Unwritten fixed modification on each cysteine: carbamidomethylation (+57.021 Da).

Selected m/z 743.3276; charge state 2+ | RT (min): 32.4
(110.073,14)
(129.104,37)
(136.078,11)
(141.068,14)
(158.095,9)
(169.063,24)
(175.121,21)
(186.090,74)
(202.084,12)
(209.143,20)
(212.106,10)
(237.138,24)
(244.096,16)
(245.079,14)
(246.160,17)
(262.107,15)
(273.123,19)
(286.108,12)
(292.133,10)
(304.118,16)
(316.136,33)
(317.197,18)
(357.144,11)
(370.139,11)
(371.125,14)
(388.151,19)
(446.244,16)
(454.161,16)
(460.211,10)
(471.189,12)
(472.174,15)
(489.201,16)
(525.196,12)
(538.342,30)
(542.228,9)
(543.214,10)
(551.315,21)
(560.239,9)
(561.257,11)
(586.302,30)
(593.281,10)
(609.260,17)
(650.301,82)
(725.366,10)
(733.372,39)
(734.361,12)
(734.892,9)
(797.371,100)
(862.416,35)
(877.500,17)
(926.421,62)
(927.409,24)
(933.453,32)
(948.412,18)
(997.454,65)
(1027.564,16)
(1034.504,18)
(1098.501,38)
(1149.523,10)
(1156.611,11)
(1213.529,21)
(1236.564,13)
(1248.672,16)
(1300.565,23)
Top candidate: ANSDTAEFGM(ox)EAAR
Conf.: almost certain, 99%
Chemical formula: C59H92N18O25S; Calculated monoisotopic mass: 1484.6202 Da; Backbone bonds with an ion: 12 of 13; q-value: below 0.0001; Measured neutral mass: 1484.641 Da; Order not shown by the fragments: A1-N2
Labelled peaks: 158.095 -> a(2) | 169.063 -> b(2)-NH3 | 175.121 -> y(1) | 186.090 -> b(2) | 202.084 -> int. NS | 246.160 -> y(2) | 273.123 -> b(3) | 286.108 -> int. SDT-H2O | 304.118 -> int. SDT | 317.197 -> y(3) | 370.139 -> b(4)-H2O | 371.125 -> b(4)-NH3 | 388.151 -> b(4) | 446.244 -> y(4) | 471.189 -> b(5)-H2O | 472.174 -> b(5)-NH3 | 489.201 -> b(5) | 542.228 -> b(6)-H2O | 543.214 -> b(6)-NH3 | 560.239 -> b(6) | 586.302 -> y(6)-CH4SO | 593.281 -> y(5) | 650.301 -> y(6) | 733.372 -> y(7)-CH4SO | 797.371 -> y(7) | 862.416 -> y(8)-CH4SO | 926.421 -> y(8) | 933.453 -> y(9)-CH4SO | 997.454 -> y(9) | 1034.504 -> y(10)-CH4SO | 1098.501 -> y(10) | 1213.529 -> y(11) | 1236.564 -> y(12)-CH4SO | 1300.565 -> y(12)
Another precursor seems to contribute: SDKETPLANENIR (2+, m/z 743.89): 460.211 -> b(4) | 561.257 -> b(5) | 1027.564 -> y(9) | 1156.611 -> y(10)

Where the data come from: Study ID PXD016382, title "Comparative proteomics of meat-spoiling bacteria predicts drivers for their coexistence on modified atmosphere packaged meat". The digest was prepared with trypsin. These are HCD spectra acquired on Q Exactive HF-X.